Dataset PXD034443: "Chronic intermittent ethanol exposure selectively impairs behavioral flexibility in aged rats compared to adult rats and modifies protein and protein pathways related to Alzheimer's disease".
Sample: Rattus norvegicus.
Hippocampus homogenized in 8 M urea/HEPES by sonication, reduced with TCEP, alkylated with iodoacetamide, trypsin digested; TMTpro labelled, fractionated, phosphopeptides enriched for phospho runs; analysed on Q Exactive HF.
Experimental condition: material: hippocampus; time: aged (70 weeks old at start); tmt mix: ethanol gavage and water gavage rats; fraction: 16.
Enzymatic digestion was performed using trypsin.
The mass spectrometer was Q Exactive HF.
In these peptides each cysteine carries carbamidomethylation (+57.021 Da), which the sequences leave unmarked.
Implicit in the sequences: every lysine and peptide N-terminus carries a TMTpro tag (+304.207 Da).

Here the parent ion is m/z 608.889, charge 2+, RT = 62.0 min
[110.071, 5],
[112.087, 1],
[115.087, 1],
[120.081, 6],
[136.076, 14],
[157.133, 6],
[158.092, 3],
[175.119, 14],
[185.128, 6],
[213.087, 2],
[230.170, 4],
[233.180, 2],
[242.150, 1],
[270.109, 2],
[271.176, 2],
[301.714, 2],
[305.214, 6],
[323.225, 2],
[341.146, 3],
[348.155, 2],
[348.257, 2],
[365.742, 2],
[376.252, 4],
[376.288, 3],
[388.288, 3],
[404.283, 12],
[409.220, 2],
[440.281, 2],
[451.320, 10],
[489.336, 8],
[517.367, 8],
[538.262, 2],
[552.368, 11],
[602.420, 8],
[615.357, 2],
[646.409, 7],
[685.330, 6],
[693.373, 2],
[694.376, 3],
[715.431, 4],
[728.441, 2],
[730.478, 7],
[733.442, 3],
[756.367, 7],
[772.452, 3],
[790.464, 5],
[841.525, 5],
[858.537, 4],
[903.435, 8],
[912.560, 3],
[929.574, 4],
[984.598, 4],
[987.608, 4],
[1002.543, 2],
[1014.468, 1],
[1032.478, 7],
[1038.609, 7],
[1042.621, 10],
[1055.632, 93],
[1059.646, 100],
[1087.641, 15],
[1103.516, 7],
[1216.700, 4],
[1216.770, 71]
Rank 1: ALLQQALR - 90%
Modifications: only the fixed ones
Calculated monoisotopic mass: 1215.7624 Da
Backbone bonds with an ion: 7 of 7
Order not shown by the fragments: none
Assignments: 112.087 -> R-NH3 immonium, 158.092 -> y1-NH3, 175.119 -> y1, 271.176 -> y2-NH3, 305.214 -> whole tag, 348.257 -> a1, 376.252 -> b1, 489.336 -> b2, 602.420 -> b3, 615.357 -> y5, 728.441 -> y6, 730.478 -> b4, 841.525 -> y7, 858.537 -> b5, 929.574 -> b6, 1216.770 -> prec